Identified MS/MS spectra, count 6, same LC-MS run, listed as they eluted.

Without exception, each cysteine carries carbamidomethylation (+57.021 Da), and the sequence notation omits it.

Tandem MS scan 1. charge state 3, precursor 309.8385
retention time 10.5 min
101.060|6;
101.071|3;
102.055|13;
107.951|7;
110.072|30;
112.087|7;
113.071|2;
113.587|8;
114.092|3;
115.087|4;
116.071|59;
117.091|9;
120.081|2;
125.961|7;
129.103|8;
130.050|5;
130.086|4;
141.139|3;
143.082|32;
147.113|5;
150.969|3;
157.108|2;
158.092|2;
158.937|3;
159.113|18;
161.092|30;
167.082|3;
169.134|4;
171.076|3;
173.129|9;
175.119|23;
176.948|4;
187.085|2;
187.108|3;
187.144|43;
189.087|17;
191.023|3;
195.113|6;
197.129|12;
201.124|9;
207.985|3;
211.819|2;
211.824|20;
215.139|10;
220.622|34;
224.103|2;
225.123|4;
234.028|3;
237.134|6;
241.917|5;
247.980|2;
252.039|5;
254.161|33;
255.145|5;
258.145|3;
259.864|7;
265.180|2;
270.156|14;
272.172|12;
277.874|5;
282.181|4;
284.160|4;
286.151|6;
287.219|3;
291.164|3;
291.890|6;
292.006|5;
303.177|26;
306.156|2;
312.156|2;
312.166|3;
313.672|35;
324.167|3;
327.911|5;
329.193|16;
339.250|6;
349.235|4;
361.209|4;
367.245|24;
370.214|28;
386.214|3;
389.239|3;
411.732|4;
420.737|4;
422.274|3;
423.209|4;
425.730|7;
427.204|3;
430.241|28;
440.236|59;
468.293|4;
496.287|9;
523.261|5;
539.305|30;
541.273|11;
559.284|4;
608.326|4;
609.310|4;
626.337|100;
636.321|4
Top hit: STLSVHQR - very strong
Identified fragments:
101.071: imm. Q
110.072: imm. H
112.087: imm. R-NH3
157.108: y(1)-H2O
158.092: y(1)-NH3
159.113: internal SV-CO
161.092: a(2)
171.076: b(2)-H2O
173.129: internal LS-CO
175.119: y(1)
187.108: internal SV
187.144: internal TL-CO
189.087: b(2)
197.129: internal TL-H2O
201.124: internal LS
215.139: internal TL
220.622: y(3)++
237.134: internal VH
270.156: y(4)++
284.160: b(3)-H2O
286.151: y(2)-NH3
303.177: y(2)
306.156: internal SVH-H2O
313.672: y(5)++
324.167: internal SVH
361.209: y(6)-H2O++
370.214: y(6)++
411.732: y(7)-H2O++
420.737: y(7)++
423.209: y(3)-NH3
440.236: y(3)
539.305: y(4)
608.326: y(5)-H2O
609.310: y(5)-NH3
626.337: y(5)

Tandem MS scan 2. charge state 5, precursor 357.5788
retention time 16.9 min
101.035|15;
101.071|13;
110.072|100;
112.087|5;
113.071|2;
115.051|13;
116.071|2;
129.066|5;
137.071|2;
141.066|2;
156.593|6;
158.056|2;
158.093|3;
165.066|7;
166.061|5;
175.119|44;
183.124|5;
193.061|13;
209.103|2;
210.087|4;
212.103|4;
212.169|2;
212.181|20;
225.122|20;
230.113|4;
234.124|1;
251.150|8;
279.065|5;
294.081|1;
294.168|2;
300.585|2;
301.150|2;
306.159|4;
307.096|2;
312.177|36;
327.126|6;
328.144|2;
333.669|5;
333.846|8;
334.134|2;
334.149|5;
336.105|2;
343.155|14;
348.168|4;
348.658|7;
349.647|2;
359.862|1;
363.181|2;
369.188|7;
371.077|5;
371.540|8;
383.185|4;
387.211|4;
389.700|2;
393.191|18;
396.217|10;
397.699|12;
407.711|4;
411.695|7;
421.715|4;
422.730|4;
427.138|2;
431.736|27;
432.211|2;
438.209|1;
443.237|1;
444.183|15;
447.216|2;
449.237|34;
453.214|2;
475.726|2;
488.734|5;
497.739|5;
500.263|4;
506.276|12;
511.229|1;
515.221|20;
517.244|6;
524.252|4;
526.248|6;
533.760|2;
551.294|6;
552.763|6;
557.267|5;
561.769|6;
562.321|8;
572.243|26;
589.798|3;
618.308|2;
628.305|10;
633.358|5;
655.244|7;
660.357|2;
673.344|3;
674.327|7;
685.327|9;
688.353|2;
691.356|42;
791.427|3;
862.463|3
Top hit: [Carbamyl]-GGAGRDDLHAGTALHHR - very strong
Identified fragments:
101.035: b(1)
101.071: internal GA-CO
110.072: imm. H
112.087: imm. R-NH3
129.066: internal GA
156.593: y(2)++
158.056: b(2)
158.093: y(1)-NH3
175.119: y(1)
209.103: internal HA
212.103: internal AGT-H2O
225.122: y(3)++
230.113: internal AGT
251.150: internal LH
294.168: y(2)-H2O
301.150: internal AGTA
312.177: y(2)
333.846: y(9)+++
371.540: y(10)+++
387.211: y(7)-H2O++
396.217: y(7)++
422.730: y(8)-H2O++
431.736: y(8)++
432.211: y(3)-NH3
444.183: internal GRDD
449.237: y(3)
500.263: y(9)++
562.321: y(4)
633.358: y(5)
655.244: b(7)-NH3
791.427: y(7)
862.463: y(8)

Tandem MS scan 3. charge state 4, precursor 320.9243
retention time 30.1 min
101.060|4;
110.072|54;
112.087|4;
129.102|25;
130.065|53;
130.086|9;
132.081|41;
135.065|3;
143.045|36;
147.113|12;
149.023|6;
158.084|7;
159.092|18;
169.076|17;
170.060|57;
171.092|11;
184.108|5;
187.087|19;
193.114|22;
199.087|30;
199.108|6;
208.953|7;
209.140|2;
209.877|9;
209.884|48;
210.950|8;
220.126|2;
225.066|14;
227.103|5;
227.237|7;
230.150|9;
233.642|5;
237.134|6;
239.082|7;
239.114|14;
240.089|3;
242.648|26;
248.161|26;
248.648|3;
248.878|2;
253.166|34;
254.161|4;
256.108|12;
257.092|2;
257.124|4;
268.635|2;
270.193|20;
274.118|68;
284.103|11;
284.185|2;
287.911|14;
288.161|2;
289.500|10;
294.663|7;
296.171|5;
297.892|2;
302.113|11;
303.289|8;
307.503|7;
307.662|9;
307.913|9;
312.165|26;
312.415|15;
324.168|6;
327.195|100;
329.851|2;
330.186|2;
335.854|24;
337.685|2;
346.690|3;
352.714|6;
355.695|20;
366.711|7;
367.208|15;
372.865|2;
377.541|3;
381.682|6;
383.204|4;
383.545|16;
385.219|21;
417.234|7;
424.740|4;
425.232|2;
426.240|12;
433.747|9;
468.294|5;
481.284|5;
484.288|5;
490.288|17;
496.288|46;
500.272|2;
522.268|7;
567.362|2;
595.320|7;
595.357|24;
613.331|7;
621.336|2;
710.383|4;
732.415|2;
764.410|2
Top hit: DWLRPEVHTK - very strong
Identified fragments:
110.072: imm. H
112.087: imm. R-NH3
129.102: y(1)-H2O
130.086: y(1)-NH3
147.113: y(1)
159.092: imm. W
184.108: y(3)-H2O++
193.114: y(3)++
230.150: y(2)-H2O
233.642: y(4)-H2O++
242.648: y(4)++
248.161: y(2)
274.118: a(2)
284.103: b(2)-H2O
289.500: y(7)+++
302.113: b(2)
327.195: y(8)+++
346.690: y(6)-H2O++
355.695: y(6)++
367.208: y(3)-H2O
383.204: internal RPE
385.219: y(3)
424.740: y(7)-H2O++
425.232: y(7)-NH3++
433.747: y(7)++
481.284: y(8)-H2O++
484.288: y(4)
490.288: y(8)++
496.288: internal LRPE
595.320: y(5)-H2O
613.331: y(5)
710.383: y(6)

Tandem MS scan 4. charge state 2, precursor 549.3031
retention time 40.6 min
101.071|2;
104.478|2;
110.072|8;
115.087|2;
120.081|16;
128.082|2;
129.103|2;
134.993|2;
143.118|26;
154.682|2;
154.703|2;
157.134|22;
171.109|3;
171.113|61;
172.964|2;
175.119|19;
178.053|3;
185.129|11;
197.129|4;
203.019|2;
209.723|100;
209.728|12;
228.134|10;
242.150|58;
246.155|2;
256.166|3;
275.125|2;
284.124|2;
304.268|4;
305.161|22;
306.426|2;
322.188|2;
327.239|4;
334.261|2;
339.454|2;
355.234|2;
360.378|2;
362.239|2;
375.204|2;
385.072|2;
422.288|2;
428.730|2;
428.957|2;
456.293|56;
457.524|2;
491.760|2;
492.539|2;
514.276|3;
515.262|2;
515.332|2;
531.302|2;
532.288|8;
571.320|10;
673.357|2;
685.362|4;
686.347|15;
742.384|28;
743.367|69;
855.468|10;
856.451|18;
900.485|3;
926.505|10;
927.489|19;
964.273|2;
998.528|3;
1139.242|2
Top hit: VAALGN[Deamidated]DPLAR - very strong
Identified fragments:
143.118: a(2)
157.134: internal AL-CO
171.113: b(2)
175.119: y(1)
185.129: internal AL
242.150: b(3)
246.155: y(2)
256.166: internal AAL
327.239: a(4)
355.234: b(4)
428.730: y(8)++
456.293: y(4)
571.320: y(5)
686.347: y(6)
743.367: y(7)
856.451: y(8)
927.489: y(9)
998.528: y(10)

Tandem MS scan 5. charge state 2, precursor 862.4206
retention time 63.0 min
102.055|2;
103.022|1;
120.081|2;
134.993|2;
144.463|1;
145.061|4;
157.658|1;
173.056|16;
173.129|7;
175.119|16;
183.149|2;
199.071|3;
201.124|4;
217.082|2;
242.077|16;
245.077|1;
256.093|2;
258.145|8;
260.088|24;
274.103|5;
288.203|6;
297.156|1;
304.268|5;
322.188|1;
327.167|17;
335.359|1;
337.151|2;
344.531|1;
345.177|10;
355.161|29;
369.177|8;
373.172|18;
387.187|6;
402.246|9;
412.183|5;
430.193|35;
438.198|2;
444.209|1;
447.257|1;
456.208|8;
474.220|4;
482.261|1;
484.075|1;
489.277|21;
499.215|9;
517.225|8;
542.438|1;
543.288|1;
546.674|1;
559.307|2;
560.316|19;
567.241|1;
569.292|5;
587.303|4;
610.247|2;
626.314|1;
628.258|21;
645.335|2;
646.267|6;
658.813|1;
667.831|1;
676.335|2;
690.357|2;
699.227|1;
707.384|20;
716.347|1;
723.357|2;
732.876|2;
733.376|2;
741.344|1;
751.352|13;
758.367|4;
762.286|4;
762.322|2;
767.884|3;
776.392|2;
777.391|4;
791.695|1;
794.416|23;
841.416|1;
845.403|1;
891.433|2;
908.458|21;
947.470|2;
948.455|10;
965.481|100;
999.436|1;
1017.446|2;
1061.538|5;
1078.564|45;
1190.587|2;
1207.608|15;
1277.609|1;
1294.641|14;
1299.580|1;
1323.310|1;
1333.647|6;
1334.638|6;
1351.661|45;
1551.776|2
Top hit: [Carbamyl]-ESIGSELGNSFASNIR - very strong
Identified fragments:
102.055: imm. E
120.081: imm. F
145.061: a(1)
173.056: b(1)
173.129: internal SI-CO
175.119: y(1)
199.071: internal SE-H2O
201.124: internal SI
217.082: internal SE
242.077: b(2)-H2O
256.093: internal GSE-H2O
258.145: internal SIG
260.088: b(2)
274.103: internal GSE
288.203: y(2)
345.177: a(3)
355.161: b(3)-H2O
373.172: b(3)
387.187: internal IGSE
402.246: y(3)
412.183: b(4)-H2O
430.193: b(4)
489.277: y(4)
499.215: b(5)-H2O
517.225: b(5)
543.288: y(5)-NH3
560.316: y(5)
628.258: b(6)-H2O
646.267: b(6)
676.335: y(13)++
690.357: y(6)-NH3
707.384: y(6)
732.876: y(14)++
733.376: y(14)++ isotope
741.344: b(7)-H2O
767.884: y(15)-NH3++
776.392: y(15)++
777.391: y(7)-NH3
794.416: y(7)
891.433: y(8)-NH3
908.458: y(8)
947.470: y(9)-H2O
948.455: y(9)-NH3
965.481: y(9)
999.436: b(10)-H2O
1017.446: b(10)
1061.538: y(10)-NH3
1078.564: y(10)
1190.587: y(11)-NH3
1207.608: y(11)
1277.609: y(12)-NH3
1294.641: y(12)
1333.647: y(13)-H2O
1334.638: y(13)-NH3
1351.661: y(13)
1551.776: y(15)

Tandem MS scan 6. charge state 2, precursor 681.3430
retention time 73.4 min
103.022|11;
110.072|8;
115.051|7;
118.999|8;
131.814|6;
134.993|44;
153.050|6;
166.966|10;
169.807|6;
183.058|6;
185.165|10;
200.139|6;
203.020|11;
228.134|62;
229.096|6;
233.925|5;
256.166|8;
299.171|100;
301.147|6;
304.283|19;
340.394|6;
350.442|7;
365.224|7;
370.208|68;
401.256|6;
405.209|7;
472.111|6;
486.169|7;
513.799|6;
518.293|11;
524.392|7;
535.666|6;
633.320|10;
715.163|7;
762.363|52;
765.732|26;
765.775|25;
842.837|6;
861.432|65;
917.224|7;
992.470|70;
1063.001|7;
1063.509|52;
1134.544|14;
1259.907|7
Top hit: [Carbamyl]-ALAAMVEDLTER - very strong
Identified fragments:
115.051: b(1)
200.139: a(2)
228.134: b(2)
256.166: internal LAA
299.171: b(3)
370.208: b(4)
405.209: y(3)
518.293: y(4)
633.320: y(5)
762.363: y(6)
861.432: y(7)
992.470: y(8)
1063.509: y(9)
1134.544: y(10)

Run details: The analysed material came from Homo sapiens. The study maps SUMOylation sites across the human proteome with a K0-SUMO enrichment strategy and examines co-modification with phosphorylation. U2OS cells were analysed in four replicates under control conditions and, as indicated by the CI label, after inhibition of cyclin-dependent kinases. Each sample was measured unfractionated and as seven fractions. Experimental condition: strain: U2OS; material: cells; extract: SUMO-modified peptides enriched; method: Q Exactive HF, fractionated; fraction: fraction 3. Digestion enzyme: trypsin. Fragment ions were generated by HCD.